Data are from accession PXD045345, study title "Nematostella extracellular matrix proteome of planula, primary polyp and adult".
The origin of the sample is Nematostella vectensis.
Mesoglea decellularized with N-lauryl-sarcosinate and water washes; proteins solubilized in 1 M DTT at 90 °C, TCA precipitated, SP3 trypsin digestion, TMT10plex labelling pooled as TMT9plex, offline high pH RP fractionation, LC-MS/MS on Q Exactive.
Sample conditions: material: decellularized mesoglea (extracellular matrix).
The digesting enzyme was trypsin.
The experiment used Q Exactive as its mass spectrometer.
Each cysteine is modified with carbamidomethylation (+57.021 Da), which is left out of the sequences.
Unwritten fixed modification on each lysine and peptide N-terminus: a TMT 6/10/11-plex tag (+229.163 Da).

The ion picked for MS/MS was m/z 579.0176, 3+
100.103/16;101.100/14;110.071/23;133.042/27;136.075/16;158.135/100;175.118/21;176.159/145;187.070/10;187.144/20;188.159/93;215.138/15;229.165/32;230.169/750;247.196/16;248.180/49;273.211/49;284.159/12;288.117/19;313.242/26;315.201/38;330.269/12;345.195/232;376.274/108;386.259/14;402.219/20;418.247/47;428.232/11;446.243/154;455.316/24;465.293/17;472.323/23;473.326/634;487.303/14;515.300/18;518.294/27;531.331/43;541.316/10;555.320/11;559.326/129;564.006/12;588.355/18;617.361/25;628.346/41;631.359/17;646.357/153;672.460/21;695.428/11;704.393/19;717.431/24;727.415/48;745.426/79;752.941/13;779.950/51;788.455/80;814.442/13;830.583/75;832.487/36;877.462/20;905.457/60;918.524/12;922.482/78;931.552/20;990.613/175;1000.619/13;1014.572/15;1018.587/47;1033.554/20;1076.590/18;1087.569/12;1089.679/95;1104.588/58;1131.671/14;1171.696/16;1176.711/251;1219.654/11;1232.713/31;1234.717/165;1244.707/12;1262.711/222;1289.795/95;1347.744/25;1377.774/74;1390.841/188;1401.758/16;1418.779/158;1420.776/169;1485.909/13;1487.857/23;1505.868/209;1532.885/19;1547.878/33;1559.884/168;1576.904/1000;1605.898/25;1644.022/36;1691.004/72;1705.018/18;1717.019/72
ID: DTISVCKPK - 99%
Modified residues: only the fixed ones
Formula: C68[13C]12H138N15[15N]3O21S
Calculated mass: 1734.0318 Da
Matched intensity: 52%
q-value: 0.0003
Observed mass: 1734.031 Da
Residues the ladder does not order: none
Fragment annotation: 230.17 is intact tag; 473.33 is y2; 1176.71 is y6; 345.20 is b1; 1262.71 is b7; 1390.84 is y8; 990.61 is y4; 1234.72 is a7; 446.24 is b2; 646.36 is b4; 559.33 is b3; 376.27 is y1; 1089.68 is y5; 1289.80 is y7; 745.43 is b5; 830.58 is y3; 905.46 is b6; 727.42 is b5-H2O; 418.25 is a2; 531.33 is a3; 628.35 is b4-H2O; 133.04 is imm(C(cam)); 617.36 is int(VCK); 717.43 is a5; 455.32 is y2-H2O; 877.46 is a6; 704.39 is int(SVCK); 1244.71 is b7-H2O; 428.23 is b2-H2O; 541.32 is b3-H2O